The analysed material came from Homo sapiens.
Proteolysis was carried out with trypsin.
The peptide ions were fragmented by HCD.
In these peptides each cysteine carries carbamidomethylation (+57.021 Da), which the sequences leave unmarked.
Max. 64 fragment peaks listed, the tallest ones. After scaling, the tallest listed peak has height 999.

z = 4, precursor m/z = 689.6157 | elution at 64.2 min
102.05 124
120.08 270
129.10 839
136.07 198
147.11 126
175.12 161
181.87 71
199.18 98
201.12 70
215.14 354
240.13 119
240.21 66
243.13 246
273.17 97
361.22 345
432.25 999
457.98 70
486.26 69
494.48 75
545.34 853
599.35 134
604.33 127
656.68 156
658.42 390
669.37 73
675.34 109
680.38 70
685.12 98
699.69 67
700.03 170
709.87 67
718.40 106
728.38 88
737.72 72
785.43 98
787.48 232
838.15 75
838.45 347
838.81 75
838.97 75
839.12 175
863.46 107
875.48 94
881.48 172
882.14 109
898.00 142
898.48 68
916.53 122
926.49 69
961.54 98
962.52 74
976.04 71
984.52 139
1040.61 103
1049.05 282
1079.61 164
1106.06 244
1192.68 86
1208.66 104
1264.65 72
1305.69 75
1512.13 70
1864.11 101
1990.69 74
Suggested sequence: LEKDLSFKDTQLKEYEELLASVR picked at isotope +1
Estimated confidence: 90%
Alternative assignments: none close
Modifications: none
Share of listed intensity explained: 51%
Bond coverage: 13 of 22
Protein: Protein POF1B (POF1B, Q8WVV4)
Precursor neutral mass: 2754.434 Da (M+1 peak)
Order not fixed by the main ion series: L1-E2, K3-D4, S6-K8, D9-Q11, K13-E14, Y15-E16, S21-V22
Fragment annotation:
y1: 175.12
y3: 361.22
y4: 432.25
y5: 545.34
y5^2+: 273.17
y6: 658.42
y7: 787.48
b2: 243.13
b4: 486.26
b5: 599.35
b8: 961.54
b11: 1305.69
b12^2+: 709.87
b14^2+: 838.45
b16^3+: 656.68
b17^3+: 699.69
a2: 215.14
precursor-17^4+: 685.12
int LS: 201.12
E immonium: 102.05
F immonium: 120.08
Y immonium: 136.07